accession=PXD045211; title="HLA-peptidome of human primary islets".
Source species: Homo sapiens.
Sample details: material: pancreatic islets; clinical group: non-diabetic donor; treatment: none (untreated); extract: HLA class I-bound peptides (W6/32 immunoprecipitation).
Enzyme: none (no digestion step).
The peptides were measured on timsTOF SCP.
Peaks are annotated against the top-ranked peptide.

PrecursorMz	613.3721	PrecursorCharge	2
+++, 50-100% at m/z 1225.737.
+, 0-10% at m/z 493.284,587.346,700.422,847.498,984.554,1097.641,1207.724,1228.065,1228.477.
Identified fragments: 587.35: y4, 700.42: y5, 847.50: y6, 984.55: y7, 1097.64: y8, 1225.74: prec
Putative IDs: {"KLHFIFRHK": "90%"}
Modifications: none
Intensity explained: 91%
Cleavages seen: 5 of 8
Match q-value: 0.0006
Neutral mass: 1224.730 Da
Order not shown by the fragments: F6-K9